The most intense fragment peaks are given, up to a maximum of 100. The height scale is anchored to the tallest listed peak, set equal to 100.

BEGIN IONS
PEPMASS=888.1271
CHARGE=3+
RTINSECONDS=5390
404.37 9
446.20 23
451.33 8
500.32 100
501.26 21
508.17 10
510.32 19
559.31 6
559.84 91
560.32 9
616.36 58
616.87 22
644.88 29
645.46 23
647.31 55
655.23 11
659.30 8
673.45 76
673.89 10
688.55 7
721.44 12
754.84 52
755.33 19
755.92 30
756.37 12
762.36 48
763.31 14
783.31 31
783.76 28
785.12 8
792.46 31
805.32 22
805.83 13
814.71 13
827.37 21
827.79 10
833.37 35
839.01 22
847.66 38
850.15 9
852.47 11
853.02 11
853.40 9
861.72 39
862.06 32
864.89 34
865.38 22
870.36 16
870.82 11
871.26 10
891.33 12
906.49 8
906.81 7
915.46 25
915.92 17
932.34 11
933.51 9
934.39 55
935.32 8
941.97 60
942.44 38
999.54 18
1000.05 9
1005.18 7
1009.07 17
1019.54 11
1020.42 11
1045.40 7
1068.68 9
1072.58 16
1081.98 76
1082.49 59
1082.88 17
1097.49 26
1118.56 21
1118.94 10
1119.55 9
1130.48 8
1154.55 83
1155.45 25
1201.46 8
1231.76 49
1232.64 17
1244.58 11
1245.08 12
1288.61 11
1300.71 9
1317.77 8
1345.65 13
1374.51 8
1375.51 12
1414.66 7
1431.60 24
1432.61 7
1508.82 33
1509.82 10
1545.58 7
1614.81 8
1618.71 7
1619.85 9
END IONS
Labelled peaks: 404.37: b1, 500.32: y4, 501.26: y4 M+1, 647.31: y5, 659.30: y11²⁺, 673.45: b11²⁺, 721.44: b4, 754.84: b12²⁺, 762.36: y6, 763.31: y6 M+1, 783.31: b13²⁺, 792.46: b5, 833.37: y7, 864.89: b14²⁺, 906.49: b15-H2O²⁺, 915.46: b15²⁺, 934.39: y8, 935.32: y8 M+1, 941.97: b16-H2O²⁺, 999.54: b17-H2O²⁺, 1019.54: b7, 1081.98: b18²⁺, 1097.49: y9, 1118.56: b8, 1154.55: y10, 1155.45: y10 M+1, 1231.76: b9, 1232.64: b9 M+1, 1245.08: b21²⁺, 1288.61: b10, 1374.51: y12, 1414.66: y13-NH3, 1431.60: y13, 1432.61: y13 M+1, 1508.82: b12, 1509.82: b12 M+1
Best match: [TMTpro]-VTTDAVQVLGGYGYTADFPVER [99%]
Mods: a TMTpro tag on the N-terminus | Formula: C114[13C]7H185N27[15N]2O38 | Monoisotopic mass: 2661.3611 Da | Explained intensity: 51% | Bond coverage: 16 of 21 | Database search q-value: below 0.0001 | Source protein: Butyryl-CoA dehydrogenase (KY5_1171c, A0A291Q396) | Species: Streptomyces formicae | Order not fixed by the main ion series: T2-D4, V6-Q7, P19-E21

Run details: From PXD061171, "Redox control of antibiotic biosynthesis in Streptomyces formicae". Taxon: Streptomyces formicae. Conditions of this sample: material: whole-cell biomass; medium: SFM agar; time: 5 days growth. Peptides were produced with trypsin as the protease. The instrument in this experiment was Orbitrap Eclipse; ions were fragmented by CID. Fragment m/z values are accurate only to about 0.5.